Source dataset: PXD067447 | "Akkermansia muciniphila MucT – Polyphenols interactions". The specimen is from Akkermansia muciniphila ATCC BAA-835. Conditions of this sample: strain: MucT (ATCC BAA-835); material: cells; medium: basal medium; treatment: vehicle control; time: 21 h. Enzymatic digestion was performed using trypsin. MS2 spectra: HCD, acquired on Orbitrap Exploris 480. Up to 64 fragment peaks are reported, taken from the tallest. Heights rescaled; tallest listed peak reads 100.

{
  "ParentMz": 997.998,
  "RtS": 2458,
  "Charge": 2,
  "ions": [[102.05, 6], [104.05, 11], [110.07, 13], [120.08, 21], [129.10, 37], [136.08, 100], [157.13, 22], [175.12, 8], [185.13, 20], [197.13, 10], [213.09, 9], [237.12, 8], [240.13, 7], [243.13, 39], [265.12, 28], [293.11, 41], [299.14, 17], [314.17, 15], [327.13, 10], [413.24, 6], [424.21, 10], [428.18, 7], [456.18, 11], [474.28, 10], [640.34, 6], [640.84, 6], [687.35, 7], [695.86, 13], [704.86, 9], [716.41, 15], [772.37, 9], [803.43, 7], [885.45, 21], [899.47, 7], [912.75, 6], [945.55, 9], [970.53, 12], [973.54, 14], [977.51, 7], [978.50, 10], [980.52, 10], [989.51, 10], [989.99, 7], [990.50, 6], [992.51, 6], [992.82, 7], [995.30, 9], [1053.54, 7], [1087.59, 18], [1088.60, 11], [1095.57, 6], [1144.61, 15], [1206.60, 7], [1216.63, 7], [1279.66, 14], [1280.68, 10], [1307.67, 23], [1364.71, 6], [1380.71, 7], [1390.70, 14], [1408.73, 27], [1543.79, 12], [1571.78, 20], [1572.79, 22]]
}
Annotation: 136.08 is Imm-Y; 293.11 is internal YE; 243.13 is y(2)-H2O; 265.12 is internal YT; 1408.73 is b(13); 1307.67 is b(12); 157.13 is a(2); 1572.79 is b(14) isotope; 120.08 is Imm-F; 1571.78 is b(14); 185.13 is b(2); 1087.59 is b(10); 299.14 is internal YY-CO; 314.17 is b(3); 1144.61 is b(11); 716.41 is b(6); 973.54 is b(9); 1390.70 is b(13)-H2O; 695.86 is b(13)-H2O^2; 1543.79 is a(14); 456.18 is internal YYE; 327.13 is internal YY; 424.21 is y(3); 704.86 is b(13)^2; 945.55 is a(9); 237.12 is internal YT-CO; 803.43 is b(7); 428.18 is internal YTY; 102.05 is Imm-E; 413.24 is b(4)
Suggested sequence: ALEVFRSGLNGYTYYEL, probability 0.99
Modified residues: none; Cleavages seen: 11 of 16; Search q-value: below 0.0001; From protein: Biosynthetic arginine decarboxylase (speA, B2UM33); Precursor neutral mass: 1993.981 Da